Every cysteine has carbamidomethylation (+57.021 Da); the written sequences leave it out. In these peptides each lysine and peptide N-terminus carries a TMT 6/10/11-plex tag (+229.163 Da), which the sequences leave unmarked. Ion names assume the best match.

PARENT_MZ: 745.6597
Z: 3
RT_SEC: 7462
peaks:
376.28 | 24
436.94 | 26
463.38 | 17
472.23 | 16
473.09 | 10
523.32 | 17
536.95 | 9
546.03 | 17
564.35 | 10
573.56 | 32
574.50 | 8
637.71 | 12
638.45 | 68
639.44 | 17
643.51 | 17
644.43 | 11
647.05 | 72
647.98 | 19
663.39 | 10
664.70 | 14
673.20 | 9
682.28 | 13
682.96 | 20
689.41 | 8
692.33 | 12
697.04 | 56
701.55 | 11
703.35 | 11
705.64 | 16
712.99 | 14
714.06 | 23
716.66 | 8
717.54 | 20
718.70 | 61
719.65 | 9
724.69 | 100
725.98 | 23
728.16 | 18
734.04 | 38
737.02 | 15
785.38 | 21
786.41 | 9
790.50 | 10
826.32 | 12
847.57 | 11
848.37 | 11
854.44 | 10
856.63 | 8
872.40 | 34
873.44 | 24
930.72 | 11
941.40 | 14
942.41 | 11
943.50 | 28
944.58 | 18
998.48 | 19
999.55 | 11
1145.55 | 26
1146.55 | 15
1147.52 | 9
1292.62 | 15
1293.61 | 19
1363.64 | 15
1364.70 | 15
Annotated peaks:
y1	376.28
y5++	436.94
y6++	472.23
y7++	546.03
b7-H2O++	564.35
b7++	573.56
b8++	647.05
b3	663.39
b9++	682.28
y10++	705.64
b10++	725.98
y4	785.38
y4 isotope	786.41
b4	826.32
y5-H2O	854.44
y5	872.40
y5 isotope	873.44
b13++	930.72
b5	941.40
y6	943.50
y6 isotope	944.58
b6	998.48
b6 isotope	999.55
b7	1145.55
b7 isotope	1146.55
b8	1292.62
b9	1363.64
b9 isotope	1364.70
Rank 1: CLCYDGFM(ox)ASMDM(diox)K
Est. probability: 55%
Runners-up: CLCYDGFM(ox)ASM(diox)DMK (30%)
The doubt is over which residue is modified.
Neutral mass: 2233.957 Da

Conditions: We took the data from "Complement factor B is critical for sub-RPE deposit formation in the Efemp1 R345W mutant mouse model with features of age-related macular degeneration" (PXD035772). Sample organism: Mus musculus. Proteins were digested with trypsin. Tandem mass spectra were obtained on Orbitrap Fusion Lumos by means of CID fragmentation. Fragment m/z values are accurate only to about 0.5.